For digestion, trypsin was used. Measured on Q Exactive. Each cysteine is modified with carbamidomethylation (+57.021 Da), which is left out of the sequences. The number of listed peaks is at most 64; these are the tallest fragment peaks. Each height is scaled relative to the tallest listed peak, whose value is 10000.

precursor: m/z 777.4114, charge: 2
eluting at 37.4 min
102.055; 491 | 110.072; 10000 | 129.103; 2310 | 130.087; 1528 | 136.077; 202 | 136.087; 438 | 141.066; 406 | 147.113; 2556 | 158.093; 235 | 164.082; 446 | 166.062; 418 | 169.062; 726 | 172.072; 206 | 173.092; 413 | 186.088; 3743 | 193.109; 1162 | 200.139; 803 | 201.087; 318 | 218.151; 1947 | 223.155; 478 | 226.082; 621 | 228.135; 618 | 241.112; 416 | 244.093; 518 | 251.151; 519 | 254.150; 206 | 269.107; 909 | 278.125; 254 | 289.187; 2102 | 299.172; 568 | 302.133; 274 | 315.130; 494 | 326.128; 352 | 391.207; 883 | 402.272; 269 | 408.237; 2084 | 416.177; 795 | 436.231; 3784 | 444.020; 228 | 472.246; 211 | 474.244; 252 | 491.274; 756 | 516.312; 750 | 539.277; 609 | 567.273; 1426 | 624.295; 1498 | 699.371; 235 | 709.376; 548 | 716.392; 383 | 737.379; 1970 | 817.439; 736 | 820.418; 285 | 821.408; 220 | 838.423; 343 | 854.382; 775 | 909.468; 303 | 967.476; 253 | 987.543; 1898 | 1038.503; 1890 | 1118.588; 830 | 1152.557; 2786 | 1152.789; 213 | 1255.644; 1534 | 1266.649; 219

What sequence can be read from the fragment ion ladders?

The neutral mass is 1552.808 Da for the 2+ precursor at m/z 777.4114.

y series, C-terminal end first, starting from the mass of water plus a proton (19.018):
y1 147.113: +128.095 = K
y2 218.151: +71.038 = A
y3 289.187: +71.036 = A
y4 402.272: +113.085 = L/I
y5 516.312: +114.040 = N
y7 716.392: +200.080 = a gap that may be A + E (this step gives no order)
y8 817.439: +101.047 = T
y10 987.543: +170.104 = a gap that may be A + V, or G + L/I (this step gives no order)
y11 1118.588: +131.045 = M
y12 1255.644: +137.056 = H
End of the y ladder to MH+: 298.17 = a gap, left open

b ladder, starting at 1.007 for a proton, read from the N-terminus:
b2 186.088: +185.081 = a gap that may be A + N, or G + Q (this step gives no order)
b3 299.172: +113.084 = L/I
b4 436.231: +137.059 = H
b5 567.273: +131.042 = M
b6 624.295: +57.022 = G
b7 737.379: +113.084 = L/I
b8 838.423: +101.044 = T
b9 909.468: +71.045 = A
b10 1038.503: +129.035 = E
b11 1152.557: +114.054 = N

These steps get as far as <gap 185.081>LHMGLTAENLAAK, leaving the gaps open. Any L could be I.

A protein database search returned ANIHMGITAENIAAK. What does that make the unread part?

185.081: AN, 185.080 by calculation
Calculated mass 1552.803 Da; observed 1552.808 Da.

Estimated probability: 99%
Annotation:
imm E: 102.055
imm H: 110.072
y1-H2O: 129.103
y1-NH3: 130.087
y1: 147.113
a2: 158.093
b2-NH3: 169.062
internal TA: 173.092
b2: 186.088
y2-H2O: 200.139
internal AE: 201.087
y2: 218.151
internal IH-CO: 223.155
internal EN-H2O: 226.082
internal NI: 228.135
internal HM-CO: 241.112
internal EN: 244.093
internal IH: 251.151
internal HM: 269.107
y3: 289.187
b3: 299.172
internal TAE: 302.133
internal AEN: 315.130
internal HMG: 326.128
y4: 402.272
a4: 408.237
internal TAEN: 416.177
b4: 436.231
y5: 516.312
a5: 539.277
b5: 567.273
b6: 624.295
y7-NH3: 699.371
y7: 716.392
b7: 737.379
y8: 817.439
b8-H2O: 820.418
b8-NH3: 821.408
b8: 838.423
b9: 909.468
y10: 987.543
b10: 1038.503
y11: 1118.588
b11: 1152.557
y12: 1255.644